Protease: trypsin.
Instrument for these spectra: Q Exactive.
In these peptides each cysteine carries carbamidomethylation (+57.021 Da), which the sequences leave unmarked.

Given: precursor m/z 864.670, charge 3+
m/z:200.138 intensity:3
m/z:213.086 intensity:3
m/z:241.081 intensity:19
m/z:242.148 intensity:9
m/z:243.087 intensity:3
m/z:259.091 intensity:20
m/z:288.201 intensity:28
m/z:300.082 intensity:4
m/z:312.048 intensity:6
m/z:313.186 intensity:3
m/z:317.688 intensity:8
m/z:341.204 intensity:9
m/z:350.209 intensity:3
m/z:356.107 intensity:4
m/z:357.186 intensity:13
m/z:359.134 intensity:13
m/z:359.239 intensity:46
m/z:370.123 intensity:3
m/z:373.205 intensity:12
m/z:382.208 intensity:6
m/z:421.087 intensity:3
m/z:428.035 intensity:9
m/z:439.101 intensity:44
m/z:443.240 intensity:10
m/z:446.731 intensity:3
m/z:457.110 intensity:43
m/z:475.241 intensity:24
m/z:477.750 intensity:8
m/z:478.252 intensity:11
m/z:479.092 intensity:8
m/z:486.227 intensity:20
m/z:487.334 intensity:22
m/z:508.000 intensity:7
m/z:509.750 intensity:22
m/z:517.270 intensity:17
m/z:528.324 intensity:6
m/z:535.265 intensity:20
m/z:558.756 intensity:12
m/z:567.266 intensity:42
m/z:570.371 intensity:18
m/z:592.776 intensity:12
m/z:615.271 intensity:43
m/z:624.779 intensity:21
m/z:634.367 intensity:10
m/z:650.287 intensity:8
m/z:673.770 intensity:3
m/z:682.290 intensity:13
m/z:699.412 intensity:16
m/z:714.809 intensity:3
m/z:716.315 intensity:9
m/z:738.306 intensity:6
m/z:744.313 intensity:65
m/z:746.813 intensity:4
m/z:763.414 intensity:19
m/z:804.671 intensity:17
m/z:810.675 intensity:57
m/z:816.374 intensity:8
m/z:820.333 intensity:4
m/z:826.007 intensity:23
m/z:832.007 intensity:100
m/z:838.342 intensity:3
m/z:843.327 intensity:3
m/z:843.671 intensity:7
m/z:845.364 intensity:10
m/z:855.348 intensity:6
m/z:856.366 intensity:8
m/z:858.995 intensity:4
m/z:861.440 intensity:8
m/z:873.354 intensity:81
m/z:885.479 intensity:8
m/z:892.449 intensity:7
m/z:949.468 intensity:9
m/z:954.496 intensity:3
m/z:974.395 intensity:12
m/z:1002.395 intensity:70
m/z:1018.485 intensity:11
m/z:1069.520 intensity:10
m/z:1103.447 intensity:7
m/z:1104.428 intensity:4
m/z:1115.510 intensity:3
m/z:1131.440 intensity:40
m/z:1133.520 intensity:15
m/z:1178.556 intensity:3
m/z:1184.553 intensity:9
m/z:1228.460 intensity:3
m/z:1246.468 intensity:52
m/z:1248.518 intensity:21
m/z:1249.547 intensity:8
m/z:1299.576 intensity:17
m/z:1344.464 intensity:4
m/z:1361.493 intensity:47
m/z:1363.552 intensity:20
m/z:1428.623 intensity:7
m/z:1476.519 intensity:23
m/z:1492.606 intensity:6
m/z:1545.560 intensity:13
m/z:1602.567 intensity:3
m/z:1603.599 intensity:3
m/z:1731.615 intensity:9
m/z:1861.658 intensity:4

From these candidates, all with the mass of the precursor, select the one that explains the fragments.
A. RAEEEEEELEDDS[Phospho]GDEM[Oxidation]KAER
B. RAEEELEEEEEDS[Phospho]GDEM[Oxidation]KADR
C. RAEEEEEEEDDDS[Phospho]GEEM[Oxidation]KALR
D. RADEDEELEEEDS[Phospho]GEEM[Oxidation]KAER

C
b and y ions matched: 6 for A, 3 for B, 22 for C and 0 for D.

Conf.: 99%
Identified fragments: 200.138 internal KA, 241.081 internal EE-H2O, 259.091 internal EE, 288.201 y2, 317.688 y5++, 350.209 y6-CH4SO++, 357.186 b3, 359.239 y3, 373.205 y6-H2O++, 382.208 y6++, 443.240 y8-CH4SO++, 446.731 y7++, 475.241 y8++, 486.227 b4, 487.334 y4, 509.750 y9-H3PO4++, 567.266 y10-H3PO4++, 570.371 y5-CH4SO, 615.271 b5, 624.779 y11-H3PO4++, 634.367 y5, 673.770 y11++, 682.290 y12-H3PO4++, 699.412 y6-CH4SO, 716.315 a6, 744.313 b6, 746.813 y13-H3PO4++, 763.414 y6, 832.007 precursor-H3PO4+++, 845.364 a7, 855.348 b7-H2O, 858.995 precursor-NH3+++, 873.354 b7, 885.479 y8-CH4SO, 892.449 y7, 949.468 y8, 1002.395 b8, 1018.485 y9-H3PO4, 1103.447 a9, 1131.440 b9, 1133.520 y10-H3PO4, 1228.460 b10-H2O, 1246.468 b10, 1344.464 b11-NH3, 1361.493 b11, 1476.519 b12, 1492.606 y13-H3PO4, 1602.567 b14-H3PO4, 1731.615 b15-H3PO4